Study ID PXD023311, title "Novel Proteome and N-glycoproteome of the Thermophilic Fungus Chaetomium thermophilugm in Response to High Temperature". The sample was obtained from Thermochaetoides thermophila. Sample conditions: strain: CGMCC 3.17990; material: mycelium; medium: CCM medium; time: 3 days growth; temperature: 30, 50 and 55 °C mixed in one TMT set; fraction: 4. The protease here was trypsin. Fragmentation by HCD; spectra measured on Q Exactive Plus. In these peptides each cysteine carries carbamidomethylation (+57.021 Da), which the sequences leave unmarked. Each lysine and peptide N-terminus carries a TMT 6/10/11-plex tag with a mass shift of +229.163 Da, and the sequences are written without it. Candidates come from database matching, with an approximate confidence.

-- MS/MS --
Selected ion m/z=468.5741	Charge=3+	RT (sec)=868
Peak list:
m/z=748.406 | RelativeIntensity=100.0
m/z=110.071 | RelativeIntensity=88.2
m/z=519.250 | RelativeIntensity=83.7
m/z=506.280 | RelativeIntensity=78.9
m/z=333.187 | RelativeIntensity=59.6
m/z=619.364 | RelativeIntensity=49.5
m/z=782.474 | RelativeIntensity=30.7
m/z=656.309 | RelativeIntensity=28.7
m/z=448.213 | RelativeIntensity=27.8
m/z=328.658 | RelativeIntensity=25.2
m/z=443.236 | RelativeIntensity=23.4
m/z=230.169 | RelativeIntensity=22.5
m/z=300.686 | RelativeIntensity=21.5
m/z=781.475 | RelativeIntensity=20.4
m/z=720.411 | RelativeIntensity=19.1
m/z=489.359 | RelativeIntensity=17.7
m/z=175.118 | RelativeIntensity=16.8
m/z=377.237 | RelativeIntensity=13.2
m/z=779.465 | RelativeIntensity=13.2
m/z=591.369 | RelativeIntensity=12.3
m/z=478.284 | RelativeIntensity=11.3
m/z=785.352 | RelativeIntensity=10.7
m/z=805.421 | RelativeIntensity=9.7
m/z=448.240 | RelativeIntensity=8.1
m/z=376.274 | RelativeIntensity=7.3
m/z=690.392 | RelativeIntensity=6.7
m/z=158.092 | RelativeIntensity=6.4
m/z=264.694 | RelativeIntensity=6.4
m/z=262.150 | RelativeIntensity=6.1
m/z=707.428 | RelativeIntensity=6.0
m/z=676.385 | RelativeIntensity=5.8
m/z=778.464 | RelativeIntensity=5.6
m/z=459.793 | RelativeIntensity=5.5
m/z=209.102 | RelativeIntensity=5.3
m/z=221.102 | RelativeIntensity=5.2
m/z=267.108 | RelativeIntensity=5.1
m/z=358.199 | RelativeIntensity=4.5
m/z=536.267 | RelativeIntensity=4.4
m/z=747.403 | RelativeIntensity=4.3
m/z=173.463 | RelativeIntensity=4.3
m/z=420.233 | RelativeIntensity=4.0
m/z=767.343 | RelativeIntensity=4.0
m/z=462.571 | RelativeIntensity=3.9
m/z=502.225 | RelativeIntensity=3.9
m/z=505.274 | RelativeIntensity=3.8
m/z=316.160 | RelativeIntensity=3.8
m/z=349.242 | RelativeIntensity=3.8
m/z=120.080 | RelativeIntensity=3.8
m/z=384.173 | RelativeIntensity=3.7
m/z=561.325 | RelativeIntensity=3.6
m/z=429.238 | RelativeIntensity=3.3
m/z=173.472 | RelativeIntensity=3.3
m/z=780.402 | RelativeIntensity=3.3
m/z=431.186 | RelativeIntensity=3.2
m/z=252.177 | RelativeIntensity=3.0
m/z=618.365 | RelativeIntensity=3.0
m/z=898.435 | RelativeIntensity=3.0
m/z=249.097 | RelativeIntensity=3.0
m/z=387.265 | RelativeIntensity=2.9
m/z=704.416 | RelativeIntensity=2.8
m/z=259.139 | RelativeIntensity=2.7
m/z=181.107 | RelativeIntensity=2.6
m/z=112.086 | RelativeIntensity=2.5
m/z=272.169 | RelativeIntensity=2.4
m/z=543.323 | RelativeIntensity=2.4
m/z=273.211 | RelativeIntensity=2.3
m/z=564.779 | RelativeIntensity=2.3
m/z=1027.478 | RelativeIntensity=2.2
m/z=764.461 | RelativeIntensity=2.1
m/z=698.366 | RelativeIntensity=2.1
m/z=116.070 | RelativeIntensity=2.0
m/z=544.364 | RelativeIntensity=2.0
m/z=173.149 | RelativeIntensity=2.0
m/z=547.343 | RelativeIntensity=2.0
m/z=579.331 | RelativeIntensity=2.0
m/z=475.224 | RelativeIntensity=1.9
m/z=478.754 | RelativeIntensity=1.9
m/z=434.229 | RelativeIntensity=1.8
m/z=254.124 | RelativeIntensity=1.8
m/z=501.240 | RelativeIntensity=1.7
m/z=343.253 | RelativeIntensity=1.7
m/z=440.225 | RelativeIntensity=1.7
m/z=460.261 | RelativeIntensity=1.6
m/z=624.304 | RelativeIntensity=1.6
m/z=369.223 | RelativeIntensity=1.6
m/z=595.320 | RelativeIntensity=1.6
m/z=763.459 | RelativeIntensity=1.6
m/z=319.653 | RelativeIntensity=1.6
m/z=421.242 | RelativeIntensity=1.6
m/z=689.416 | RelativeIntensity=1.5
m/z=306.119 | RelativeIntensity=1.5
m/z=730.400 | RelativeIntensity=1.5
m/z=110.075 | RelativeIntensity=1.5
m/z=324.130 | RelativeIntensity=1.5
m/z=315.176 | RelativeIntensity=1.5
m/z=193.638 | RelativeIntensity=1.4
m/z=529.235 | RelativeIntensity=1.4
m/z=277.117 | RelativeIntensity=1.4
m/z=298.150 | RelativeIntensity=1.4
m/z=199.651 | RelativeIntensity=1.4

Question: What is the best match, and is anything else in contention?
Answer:
1) FEIEHADGTR, confident

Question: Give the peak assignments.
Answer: 110.071 [imm. H], 112.086 [imm. R-17], 120.080 [imm. F], 158.092 [y1-17], 175.118 [y1], 181.107 [internal HA-28], 209.102 [internal HA], 230.169 [cleaved tag], 249.097 [internal EH-18], 259.139 [y2-17], 267.108 [internal EH], 315.176 [y3-18], 316.160 [y3-17], 319.653 [y6-18^2+], 324.130 [internal HAD], 328.658 [y6^2+], 333.187 [y3], 349.242 [a1], 377.237 [b1], 384.173 [y7-18^2+], 431.186 [y4-17], 434.229 [b5-18^2+], 443.236 [b5^2+], 448.213 [y4], 462.571 [precursor-18^3+], 478.284 [a2], 478.754 [b6^2+], 501.240 [y5-18], 502.225 [y5-17], 506.280 [b2], 519.250 [y5], 536.267 [b7^2+], 564.779 [b8^2+], 591.369 [a3], 619.364 [b3], 656.309 [y6], 720.411 [a4], 730.400 [b4-18], 748.406 [b4], 767.343 [y7-18], 785.352 [y7], 898.435 [y8], 1027.478 [y9]

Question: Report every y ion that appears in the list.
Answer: y1, y3, y4, y5, y6, y7, y8 and y9.

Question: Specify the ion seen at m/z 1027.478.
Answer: m/z 1027.478 is due to y9, that is, the last 9 residues (EIEHADGTR), charge 1+.

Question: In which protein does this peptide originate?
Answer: Saccharopine dehydrogenase [NADP(+), L-glutamate-forming] (CTHT_0065790, G0SGC1, Chaetomium thermophilum), residues 367 to 376.